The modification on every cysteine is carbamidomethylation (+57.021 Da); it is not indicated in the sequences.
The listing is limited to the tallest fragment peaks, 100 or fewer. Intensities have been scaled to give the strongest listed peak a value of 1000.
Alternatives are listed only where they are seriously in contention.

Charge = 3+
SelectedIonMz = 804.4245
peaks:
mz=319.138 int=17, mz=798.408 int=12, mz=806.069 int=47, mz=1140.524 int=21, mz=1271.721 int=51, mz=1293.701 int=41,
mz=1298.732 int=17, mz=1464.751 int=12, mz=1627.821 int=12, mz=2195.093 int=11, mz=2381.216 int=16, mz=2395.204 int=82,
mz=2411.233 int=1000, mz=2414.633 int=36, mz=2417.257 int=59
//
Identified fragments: y12 1271.721; b3 319.138; b10 1140.524; prec-H2O+++ 798.408; prec 2411.233
ID: NGFIQSLKDDPSVSKEILAEAK with a sodium ion in place of a proton (+21.982 Da); the site is not settled
Conf.: weak, 40%
Also possible: -
Observed mass: 2410.252 Da

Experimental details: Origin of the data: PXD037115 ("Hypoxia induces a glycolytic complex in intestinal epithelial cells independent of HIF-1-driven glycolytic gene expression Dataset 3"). Organism of origin: Homo sapiens. Sample conditions: strain: Caco-2; material: cells. Digestion enzyme: trypsin. Instrument | Q Exactive. These are deconvoluted peaks, so an ion of higher charge, the precursor included, can appear at its 1+ m/z.